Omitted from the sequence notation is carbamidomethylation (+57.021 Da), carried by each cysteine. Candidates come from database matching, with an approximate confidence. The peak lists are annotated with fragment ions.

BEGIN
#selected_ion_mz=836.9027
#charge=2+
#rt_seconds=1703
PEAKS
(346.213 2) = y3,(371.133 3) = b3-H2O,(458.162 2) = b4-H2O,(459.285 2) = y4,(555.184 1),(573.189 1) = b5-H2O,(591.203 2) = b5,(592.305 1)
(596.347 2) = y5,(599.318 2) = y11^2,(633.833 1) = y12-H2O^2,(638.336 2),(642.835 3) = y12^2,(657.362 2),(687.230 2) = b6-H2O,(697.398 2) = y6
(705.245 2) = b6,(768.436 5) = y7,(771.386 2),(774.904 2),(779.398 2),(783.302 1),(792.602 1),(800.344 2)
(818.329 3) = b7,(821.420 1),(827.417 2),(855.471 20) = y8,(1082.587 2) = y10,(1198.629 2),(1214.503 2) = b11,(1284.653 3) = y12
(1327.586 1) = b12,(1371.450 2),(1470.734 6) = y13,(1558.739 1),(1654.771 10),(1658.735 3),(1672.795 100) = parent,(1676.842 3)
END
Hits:
  DSWSDNISATHIQAK (prob. 0.99)
PTMs: none | Calculated monoisotopic mass: 1671.7853 Da | Error: +3.3 ppm | Share of listed intensity explained: 81% | Taxon: Flavobacterium johnsoniae | Residues whose order the peaks leave open: D1-S2, Q13-K15

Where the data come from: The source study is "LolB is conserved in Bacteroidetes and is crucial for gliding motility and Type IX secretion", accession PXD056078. Organism: Flavobacterium johnsoniae. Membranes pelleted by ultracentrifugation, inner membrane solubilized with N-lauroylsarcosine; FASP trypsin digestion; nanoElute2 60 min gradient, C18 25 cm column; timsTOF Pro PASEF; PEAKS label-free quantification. The protease used was trypsin. Source instrument: timsTOF Pro.